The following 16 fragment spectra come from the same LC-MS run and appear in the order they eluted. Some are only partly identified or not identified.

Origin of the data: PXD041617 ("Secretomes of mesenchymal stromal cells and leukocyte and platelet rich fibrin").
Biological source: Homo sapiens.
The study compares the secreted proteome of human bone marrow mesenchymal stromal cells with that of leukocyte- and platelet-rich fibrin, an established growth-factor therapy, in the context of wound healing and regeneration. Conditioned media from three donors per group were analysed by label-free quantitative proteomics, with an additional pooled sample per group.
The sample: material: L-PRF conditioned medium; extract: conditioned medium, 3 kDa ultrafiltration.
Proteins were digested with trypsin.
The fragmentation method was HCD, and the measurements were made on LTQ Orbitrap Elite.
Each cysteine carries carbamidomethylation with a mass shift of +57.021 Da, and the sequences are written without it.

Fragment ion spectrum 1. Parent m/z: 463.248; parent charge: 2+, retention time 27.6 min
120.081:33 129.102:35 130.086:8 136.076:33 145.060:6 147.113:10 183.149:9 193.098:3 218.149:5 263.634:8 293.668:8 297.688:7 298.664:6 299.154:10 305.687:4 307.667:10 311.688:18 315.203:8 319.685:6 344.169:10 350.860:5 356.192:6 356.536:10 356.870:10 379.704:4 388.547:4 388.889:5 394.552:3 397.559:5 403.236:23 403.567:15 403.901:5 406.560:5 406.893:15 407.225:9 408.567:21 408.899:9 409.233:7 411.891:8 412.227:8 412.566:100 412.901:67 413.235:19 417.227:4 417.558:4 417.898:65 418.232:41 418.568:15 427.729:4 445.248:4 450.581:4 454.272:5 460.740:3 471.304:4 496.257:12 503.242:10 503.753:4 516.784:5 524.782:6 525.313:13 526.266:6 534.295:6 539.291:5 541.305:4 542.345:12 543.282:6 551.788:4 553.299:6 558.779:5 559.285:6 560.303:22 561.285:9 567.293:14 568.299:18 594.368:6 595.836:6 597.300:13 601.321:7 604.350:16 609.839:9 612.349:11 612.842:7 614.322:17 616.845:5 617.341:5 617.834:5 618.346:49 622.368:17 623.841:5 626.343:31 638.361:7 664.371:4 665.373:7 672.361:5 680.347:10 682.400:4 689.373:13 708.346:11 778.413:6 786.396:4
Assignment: no peptide assigned

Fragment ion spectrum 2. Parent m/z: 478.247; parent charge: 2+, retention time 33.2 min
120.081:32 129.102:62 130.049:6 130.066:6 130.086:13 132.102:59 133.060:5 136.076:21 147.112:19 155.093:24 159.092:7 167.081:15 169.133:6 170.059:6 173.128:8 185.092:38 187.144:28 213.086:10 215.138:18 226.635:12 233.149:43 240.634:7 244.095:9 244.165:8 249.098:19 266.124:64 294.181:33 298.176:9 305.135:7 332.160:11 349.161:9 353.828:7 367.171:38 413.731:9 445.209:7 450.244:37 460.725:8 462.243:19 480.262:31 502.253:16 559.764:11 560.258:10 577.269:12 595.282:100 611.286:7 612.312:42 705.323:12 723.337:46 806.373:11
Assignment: unassigned

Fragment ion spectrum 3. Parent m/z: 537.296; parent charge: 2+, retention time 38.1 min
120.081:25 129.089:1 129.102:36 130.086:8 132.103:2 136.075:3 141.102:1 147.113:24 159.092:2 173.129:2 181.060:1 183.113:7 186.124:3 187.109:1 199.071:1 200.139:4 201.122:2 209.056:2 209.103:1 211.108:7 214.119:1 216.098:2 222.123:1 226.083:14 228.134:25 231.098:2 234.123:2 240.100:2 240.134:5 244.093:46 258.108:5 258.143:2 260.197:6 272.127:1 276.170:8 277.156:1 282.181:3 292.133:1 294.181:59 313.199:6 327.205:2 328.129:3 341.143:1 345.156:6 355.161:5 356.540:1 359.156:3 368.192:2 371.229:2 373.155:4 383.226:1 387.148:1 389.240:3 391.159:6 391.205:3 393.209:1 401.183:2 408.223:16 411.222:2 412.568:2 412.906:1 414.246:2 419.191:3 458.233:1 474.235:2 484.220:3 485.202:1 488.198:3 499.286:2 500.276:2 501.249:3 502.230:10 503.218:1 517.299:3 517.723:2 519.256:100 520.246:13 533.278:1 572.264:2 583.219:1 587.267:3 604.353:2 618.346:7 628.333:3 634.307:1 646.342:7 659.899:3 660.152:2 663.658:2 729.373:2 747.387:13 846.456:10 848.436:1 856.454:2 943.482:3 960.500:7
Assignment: no confident match

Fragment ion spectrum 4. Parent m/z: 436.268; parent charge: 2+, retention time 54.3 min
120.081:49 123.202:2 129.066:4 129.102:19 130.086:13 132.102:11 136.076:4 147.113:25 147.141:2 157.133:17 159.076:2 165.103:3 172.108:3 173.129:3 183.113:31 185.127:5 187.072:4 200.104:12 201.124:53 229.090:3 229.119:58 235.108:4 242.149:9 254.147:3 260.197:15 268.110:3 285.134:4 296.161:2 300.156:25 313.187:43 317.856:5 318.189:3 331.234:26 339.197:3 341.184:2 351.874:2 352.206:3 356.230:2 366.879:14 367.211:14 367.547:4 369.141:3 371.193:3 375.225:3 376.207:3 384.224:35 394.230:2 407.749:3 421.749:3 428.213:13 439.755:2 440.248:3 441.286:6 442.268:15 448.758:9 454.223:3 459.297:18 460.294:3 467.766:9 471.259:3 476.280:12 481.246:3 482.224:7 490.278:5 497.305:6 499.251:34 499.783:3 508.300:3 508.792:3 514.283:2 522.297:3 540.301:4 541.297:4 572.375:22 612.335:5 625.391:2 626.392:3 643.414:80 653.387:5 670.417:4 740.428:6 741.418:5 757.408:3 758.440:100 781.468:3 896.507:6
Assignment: VEAQLALK (likely)
Assigned peaks: [(147.113, "y1"), (260.197, "y2"), (331.234, "y3"), (572.375, "y5"), (643.414, "y6"), (229.119, "b2"), (300.156, "b3"), (428.213, "b4"), (541.297, "b5"), (612.335, "b6"), (129.102, "y1-H2O"), (130.086, "y1-NH3"), (626.392, "y6-NH3"), (201.124, "a2"), (313.187, "int. AQL"), (384.224, "int. AQLA")]

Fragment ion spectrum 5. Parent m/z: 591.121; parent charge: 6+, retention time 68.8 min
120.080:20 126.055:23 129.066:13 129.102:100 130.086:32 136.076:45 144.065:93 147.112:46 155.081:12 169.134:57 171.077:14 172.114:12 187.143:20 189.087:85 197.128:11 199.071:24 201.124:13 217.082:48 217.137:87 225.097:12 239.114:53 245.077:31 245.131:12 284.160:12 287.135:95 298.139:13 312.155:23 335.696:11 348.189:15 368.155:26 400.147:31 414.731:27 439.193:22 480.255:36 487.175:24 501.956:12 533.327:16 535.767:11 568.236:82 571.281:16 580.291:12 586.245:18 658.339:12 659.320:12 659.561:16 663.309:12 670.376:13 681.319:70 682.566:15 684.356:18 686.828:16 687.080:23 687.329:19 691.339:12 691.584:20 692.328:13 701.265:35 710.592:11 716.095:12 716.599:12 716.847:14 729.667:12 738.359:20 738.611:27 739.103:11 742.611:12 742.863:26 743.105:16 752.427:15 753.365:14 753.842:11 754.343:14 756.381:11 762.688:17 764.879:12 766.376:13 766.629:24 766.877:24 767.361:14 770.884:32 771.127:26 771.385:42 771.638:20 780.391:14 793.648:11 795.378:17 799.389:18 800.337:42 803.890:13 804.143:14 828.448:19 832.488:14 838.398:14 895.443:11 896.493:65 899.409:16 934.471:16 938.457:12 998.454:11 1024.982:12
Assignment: THEAEIVEGENHTYCIRFVPAEMGTHTVSVK (probable)
Assigned peaks: [(147.112, "y1"), (533.327, "y5"), (335.696, "y6++"), (828.448, "y8"), (414.731, "y8++"), (480.255, "y9++"), (580.291, "y11++"), (239.114, "b2"), (368.155, "b3"), (439.193, "b4"), (568.236, "b5"), (681.319, "b6"), (780.391, "b7"), (729.667, "b18+++"), (762.688, "b19+++"), (129.102, "y1-H2O"), (130.086, "y1-NH3"), (535.767, "y10-H2O++"), (571.281, "y11-H2O++"), (663.309, "b6-H2O"), (298.139, "int. PAE"), (120.080, "imm F"), (136.076, "imm Y")]

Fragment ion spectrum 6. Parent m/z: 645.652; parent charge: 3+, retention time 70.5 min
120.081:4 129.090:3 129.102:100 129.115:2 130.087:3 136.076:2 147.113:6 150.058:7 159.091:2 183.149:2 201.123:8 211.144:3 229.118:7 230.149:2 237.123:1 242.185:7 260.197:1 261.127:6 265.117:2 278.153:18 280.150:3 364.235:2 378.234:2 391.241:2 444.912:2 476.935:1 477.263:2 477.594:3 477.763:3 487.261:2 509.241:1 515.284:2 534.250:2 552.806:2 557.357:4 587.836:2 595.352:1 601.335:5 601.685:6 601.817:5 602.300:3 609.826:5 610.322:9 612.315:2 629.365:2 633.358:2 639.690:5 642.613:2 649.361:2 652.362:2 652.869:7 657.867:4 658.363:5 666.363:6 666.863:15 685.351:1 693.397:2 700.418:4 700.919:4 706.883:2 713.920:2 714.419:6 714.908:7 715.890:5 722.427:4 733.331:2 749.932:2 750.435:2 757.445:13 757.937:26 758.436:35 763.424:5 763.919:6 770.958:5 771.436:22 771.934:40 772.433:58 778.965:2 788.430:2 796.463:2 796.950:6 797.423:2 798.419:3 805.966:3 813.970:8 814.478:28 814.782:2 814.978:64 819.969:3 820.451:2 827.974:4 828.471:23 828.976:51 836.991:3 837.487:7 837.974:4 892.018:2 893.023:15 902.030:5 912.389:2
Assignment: unknown

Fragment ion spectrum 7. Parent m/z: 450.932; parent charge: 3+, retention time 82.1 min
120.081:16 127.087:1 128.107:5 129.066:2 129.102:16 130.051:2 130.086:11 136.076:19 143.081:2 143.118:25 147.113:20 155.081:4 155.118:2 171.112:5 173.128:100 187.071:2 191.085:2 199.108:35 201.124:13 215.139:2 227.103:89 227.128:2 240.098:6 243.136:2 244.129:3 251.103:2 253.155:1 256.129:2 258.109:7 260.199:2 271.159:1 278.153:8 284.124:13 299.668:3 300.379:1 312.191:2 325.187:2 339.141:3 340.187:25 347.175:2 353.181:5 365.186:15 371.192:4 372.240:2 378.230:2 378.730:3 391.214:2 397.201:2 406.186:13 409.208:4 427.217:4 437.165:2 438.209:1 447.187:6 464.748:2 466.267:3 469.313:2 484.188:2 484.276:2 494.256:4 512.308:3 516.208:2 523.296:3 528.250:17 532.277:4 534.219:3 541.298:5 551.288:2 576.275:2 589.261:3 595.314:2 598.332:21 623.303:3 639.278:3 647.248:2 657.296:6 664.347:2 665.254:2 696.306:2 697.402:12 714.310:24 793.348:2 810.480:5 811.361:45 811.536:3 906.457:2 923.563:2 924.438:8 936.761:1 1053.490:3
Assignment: GLEQLLVGGSHLK (probable)
Assigned peaks: [(147.113, "y1"), (260.199, "y2"), (271.159, "y5++"), (598.332, "y6"), (299.668, "y6++"), (697.402, "y7"), (923.563, "y9"), (171.112, "b2"), (541.298, "b5"), (810.480, "b8"), (129.102, "y1-H2O"), (130.086, "y1-NH3"), (523.296, "b5-H2O"), (143.118, "a2")]

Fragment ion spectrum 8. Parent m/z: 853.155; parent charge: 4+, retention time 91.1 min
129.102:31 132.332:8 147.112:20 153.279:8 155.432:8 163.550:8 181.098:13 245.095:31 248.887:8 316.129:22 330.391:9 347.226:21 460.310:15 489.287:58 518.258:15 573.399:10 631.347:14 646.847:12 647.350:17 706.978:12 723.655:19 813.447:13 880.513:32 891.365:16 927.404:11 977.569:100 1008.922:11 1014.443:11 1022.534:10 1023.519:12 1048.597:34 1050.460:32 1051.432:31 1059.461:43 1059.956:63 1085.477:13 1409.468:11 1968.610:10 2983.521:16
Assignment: VKMDCQECPEGYRVTYTPM[Oxidation]APGSYLISIK (probable)
Assigned peaks: [(147.112, "y1"), (347.226, "y3"), (460.310, "y4"), (573.399, "y5"), (880.513, "y8"), (977.569, "y9"), (489.287, "y9++"), (1048.597, "y10"), (646.847, "y12++"), (891.365, "b7"), (927.404, "b15++"), (1008.922, "b16++"), (1059.461, "b17++"), (129.102, "y1-H2O"), (1050.460, "b17-H2O++"), (245.095, "int. PM[Oxidation]"), (316.129, "int. PM[Oxidation]A"), (518.258, "int. PGSYL"), (647.350, "y12++ 13C"), (1059.956, "b17++ 13C")]

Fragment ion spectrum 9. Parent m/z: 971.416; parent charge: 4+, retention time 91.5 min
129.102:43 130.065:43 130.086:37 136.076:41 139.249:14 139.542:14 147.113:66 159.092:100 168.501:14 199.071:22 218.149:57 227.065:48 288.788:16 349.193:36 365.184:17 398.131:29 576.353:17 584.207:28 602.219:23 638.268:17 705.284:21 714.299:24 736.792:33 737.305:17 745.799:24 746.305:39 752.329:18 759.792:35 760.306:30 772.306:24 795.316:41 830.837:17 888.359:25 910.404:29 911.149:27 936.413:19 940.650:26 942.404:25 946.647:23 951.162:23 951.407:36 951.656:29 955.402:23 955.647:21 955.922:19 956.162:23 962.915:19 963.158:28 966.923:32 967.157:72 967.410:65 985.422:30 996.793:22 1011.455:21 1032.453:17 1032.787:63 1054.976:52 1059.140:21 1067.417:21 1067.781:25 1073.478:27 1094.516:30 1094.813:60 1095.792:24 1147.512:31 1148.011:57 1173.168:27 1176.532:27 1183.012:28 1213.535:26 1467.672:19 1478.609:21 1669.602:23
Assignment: EDGGGWWYNRCHAANPNGRYYWGGQYTWDM[Oxidation]AK (probable)
Assigned peaks: [(147.113, "y1"), (218.149, "y2"), (365.184, "y3"), (1054.976, "y17++"), (1147.512, "y19++"), (1183.012, "y20++"), (1032.453, "y25+++"), (1213.535, "y30+++"), (602.219, "b6"), (759.792, "b12++"), (795.316, "b13++"), (830.837, "b14++"), (942.404, "b24+++"), (129.102, "y1-H2O"), (130.086, "y1-NH3"), (752.329, "y12-H2O++"), (227.065, "b2-H2O"), (398.131, "b5-H2O"), (584.207, "b6-H2O"), (966.923, "prec-H2O++++"), (967.157, "prec-NH3++++"), (136.076, "imm Y"), (159.092, "imm W"), (967.410, "prec-NH3++++ 13C"), (1148.011, "y19++ 13C")]

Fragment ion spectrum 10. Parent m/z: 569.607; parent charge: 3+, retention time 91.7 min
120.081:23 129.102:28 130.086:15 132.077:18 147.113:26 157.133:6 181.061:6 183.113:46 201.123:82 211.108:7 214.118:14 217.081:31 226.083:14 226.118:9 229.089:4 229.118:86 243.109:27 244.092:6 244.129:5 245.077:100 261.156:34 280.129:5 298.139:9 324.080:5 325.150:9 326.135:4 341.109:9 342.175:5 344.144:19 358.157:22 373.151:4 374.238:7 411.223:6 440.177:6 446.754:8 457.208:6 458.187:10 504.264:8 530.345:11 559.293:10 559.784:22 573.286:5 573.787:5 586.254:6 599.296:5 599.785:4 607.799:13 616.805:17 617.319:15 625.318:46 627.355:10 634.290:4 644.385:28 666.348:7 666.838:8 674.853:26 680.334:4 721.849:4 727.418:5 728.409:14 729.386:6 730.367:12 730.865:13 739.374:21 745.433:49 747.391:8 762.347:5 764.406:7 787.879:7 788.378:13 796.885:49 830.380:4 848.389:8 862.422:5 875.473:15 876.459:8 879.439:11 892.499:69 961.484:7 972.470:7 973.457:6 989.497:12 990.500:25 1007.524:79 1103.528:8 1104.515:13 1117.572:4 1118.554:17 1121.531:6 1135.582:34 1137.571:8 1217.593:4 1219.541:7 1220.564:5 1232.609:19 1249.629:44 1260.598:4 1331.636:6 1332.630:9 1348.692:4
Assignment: none found

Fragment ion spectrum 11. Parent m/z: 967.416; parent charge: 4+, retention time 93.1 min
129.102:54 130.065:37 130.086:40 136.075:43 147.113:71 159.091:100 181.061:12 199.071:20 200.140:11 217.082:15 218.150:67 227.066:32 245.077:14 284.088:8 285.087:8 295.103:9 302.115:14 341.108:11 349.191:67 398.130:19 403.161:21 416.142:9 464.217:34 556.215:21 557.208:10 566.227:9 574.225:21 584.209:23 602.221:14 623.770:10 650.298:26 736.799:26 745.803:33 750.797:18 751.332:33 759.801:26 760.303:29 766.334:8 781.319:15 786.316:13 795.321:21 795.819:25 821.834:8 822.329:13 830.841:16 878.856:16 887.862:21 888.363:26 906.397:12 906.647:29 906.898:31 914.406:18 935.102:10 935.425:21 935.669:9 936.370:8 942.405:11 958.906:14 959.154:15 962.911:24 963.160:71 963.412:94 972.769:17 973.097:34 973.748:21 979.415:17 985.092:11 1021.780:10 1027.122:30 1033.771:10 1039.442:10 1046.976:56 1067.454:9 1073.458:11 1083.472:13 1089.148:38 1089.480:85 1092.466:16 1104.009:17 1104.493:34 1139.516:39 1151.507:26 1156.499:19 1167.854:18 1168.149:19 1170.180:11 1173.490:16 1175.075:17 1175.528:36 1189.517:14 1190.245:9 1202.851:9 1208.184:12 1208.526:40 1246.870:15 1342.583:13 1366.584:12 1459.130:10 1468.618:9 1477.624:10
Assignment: EDGGGWWYNRCHAANPNGRYYWGGQYTWDMAK (confident)
Assigned peaks: [(147.113, "y1"), (218.150, "y2"), (349.191, "y3"), (464.217, "y4"), (650.298, "y5"), (914.406, "y7"), (1156.499, "y10"), (1342.583, "y11"), (1046.976, "y17++"), (1139.516, "y19++"), (972.769, "y24+++"), (1027.122, "y25+++"), (1089.148, "y26+++"), (1170.180, "y28+++"), (1208.184, "y30+++"), (906.397, "y30++++"), (245.077, "b2"), (416.142, "b5"), (602.221, "b6"), (759.801, "b12++"), (795.321, "b13++"), (830.841, "b14++"), (887.862, "b15++"), (942.405, "b24+++"), (985.092, "b25+++"), (1039.442, "b26+++"), (1173.490, "b29+++"), (129.102, "y1-H2O"), (130.086, "y1-NH3"), (200.140, "y2-H2O"), (227.066, "b2-H2O"), (284.088, "b3-H2O"), (341.108, "b4-H2O"), (398.130, "b5-H2O"), (584.209, "b6-H2O"), (750.797, "b12-H2O++"), (786.316, "b13-H2O++"), (821.834, "b14-H2O++"), (822.329, "b14-NH3++"), (878.856, "b15-H2O++"), (1468.618, "b25-NH3++"), (217.082, "a2"), (574.225, "a6"), (962.911, "prec-H2O++++"), (963.160, "prec-NH3++++"), (302.115, "int. WD"), (403.161, "int. TWD"), (566.227, "int. YTWD"), (136.075, "imm Y"), (159.091, "imm W"), (760.303, "b12++ 13C"), (795.819, "b13++ 13C"), (888.363, "b15++ 13C"), (906.647, "y30++++ 13C"), (906.898, "y30++++ 13C2"), (963.412, "prec-NH3++++ 13C"), (973.097, "y24+++ 13C"), (1089.480, "y26+++ 13C"), (1208.526, "y30+++ 13C")]

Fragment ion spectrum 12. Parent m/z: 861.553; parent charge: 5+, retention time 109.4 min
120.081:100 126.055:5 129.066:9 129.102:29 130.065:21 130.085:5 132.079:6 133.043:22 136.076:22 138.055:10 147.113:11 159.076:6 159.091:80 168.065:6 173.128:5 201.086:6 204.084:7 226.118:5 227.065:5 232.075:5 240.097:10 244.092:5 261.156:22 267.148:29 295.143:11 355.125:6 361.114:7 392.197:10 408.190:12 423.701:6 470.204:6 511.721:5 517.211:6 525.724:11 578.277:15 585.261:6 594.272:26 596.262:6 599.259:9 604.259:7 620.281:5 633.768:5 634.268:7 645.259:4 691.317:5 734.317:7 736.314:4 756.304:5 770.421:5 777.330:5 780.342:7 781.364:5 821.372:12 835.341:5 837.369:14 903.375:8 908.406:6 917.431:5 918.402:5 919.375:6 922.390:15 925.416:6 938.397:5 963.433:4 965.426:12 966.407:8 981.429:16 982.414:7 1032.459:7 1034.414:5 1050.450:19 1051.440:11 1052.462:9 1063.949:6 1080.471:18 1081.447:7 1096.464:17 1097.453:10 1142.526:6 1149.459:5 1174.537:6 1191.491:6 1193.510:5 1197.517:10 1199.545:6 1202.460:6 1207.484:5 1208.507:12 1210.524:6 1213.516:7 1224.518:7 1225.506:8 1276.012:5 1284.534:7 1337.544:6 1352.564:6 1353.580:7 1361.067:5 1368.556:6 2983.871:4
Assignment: FFTSHNGMQFSTWDNDNDKFEGNCAEQDGSGWWM[Oxidation]NK (likely) / FFTSHNGMQFSTW[Oxidation]DNDNDKFEGNCAEQDGSGWWMNK (unlikely)
The site of the modification is ambiguous.
Assigned peaks (top candidate): [(147.113, "y1"), (261.156, "y2"), (408.190, "y3"), (594.272, "y4"), (780.342, "y5"), (837.369, "y6"), (981.429, "y8"), (1096.464, "y9"), (1224.518, "y10"), (835.341, "y21+++"), (295.143, "b2"), (620.281, "b5"), (734.317, "b6"), (922.390, "b8"), (1050.450, "b9"), (525.724, "b9++"), (1197.517, "b10"), (599.259, "b10++"), (1284.534, "b11"), (1210.524, "b20++"), (129.102, "y1-H2O"), (130.085, "y1-NH3"), (917.431, "y8-CH4SO"), (963.433, "y8-H2O"), (1032.459, "y9-CH4SO"), (1207.484, "y10-NH3"), (517.211, "b9-NH3++"), (633.768, "b11-H2O++"), (634.268, "b11-NH3++"), (1368.556, "b12-NH3"), (777.330, "b13-H2O++"), (267.148, "a2"), (201.086, "int. AE"), (232.075, "int. CA"), (244.092, "int. QD"), (120.081, "imm F"), (133.043, "imm C(cam)"), (159.091, "imm W")]

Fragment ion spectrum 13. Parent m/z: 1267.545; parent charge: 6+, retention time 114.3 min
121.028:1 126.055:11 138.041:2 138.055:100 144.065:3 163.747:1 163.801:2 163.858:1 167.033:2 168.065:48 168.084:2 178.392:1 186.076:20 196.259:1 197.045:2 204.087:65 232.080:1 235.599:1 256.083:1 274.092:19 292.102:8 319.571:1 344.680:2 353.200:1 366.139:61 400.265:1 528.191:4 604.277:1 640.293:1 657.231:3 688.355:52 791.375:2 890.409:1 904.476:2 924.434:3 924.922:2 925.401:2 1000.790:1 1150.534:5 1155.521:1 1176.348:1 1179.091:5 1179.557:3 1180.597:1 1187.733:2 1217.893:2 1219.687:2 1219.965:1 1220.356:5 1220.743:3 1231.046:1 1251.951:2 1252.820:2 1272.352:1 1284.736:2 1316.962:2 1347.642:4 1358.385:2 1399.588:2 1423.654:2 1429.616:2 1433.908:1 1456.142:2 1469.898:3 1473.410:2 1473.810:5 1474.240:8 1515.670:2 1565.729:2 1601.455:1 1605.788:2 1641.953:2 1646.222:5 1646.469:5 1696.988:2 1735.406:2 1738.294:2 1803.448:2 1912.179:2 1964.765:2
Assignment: no confident match

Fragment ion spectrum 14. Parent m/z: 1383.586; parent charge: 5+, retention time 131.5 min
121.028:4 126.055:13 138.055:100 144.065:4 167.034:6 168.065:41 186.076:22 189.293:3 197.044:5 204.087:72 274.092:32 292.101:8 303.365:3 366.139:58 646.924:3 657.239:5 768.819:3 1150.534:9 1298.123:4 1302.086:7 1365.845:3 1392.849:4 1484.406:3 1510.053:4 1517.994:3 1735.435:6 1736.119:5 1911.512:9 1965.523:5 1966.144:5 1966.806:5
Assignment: none found

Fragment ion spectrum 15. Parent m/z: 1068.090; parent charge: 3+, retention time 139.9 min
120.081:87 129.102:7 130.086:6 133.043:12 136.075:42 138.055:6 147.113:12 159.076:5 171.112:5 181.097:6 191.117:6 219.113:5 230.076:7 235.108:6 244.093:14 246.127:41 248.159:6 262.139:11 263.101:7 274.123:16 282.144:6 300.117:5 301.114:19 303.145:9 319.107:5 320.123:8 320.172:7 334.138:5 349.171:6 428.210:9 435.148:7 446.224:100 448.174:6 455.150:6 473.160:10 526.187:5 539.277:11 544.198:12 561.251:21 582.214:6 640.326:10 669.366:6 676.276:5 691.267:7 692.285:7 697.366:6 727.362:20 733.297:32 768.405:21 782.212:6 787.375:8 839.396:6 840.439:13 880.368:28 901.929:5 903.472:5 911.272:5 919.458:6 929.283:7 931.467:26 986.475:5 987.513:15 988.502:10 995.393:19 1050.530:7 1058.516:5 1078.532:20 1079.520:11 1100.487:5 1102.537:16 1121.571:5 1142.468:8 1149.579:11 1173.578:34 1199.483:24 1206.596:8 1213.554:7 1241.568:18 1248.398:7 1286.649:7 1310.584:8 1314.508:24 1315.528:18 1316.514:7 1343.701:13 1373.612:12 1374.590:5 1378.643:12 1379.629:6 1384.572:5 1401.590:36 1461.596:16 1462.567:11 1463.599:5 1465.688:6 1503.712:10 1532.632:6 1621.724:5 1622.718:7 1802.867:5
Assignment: no peptide assigned

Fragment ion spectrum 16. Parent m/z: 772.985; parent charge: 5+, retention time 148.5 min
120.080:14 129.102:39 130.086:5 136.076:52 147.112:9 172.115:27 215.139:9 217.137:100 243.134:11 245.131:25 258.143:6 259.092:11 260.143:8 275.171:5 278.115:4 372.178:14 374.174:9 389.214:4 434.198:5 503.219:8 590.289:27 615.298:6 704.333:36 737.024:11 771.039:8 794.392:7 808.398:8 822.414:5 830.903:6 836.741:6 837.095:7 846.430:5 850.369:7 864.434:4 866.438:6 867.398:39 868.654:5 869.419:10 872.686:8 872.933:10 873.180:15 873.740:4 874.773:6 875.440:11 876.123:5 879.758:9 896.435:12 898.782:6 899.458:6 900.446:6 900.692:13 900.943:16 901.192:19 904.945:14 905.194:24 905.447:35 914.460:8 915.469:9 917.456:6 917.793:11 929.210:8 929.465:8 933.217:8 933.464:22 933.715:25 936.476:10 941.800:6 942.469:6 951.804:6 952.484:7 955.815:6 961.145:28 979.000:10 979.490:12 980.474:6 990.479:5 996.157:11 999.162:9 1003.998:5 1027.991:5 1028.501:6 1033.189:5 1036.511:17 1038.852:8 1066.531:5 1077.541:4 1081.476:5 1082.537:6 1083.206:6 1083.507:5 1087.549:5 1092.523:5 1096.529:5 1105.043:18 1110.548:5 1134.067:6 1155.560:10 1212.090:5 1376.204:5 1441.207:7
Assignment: MLEEIMKYEASILTHDSSIRYLQEIYNSNNQK (confident)
Assigned peaks: [(147.112, "y1"), (275.171, "y2"), (389.214, "y3"), (590.289, "y5"), (704.333, "y6"), (867.398, "y7"), (434.198, "y7++"), (980.474, "y8"), (979.000, "y16++"), (1036.511, "y17++"), (1105.043, "y18++"), (737.024, "y18+++"), (1155.560, "y19++"), (1212.090, "y20++"), (808.398, "y20+++"), (898.782, "y23+++"), (941.800, "y24+++"), (996.157, "y25+++"), (1038.852, "y26+++"), (1082.537, "y27+++"), (245.131, "b2"), (374.174, "b3"), (503.219, "b4"), (875.440, "b7"), (1096.529, "b19++"), (1441.207, "b24++"), (961.145, "b24+++"), (129.102, "y1-H2O"), (130.086, "y1-NH3"), (258.143, "y2-NH3"), (850.369, "y7-NH3"), (1027.991, "y17-NH3++"), (1087.549, "b19-H2O++"), (217.137, "a2"), (215.139, "int. LT"), (243.134, "int. LE"), (259.092, "int. EE"), (260.143, "int. MK"), (278.115, "int. YN"), (372.178, "int. LEE"), (136.076, "imm Y"), (1028.501, "y17-NH3++ 13C")]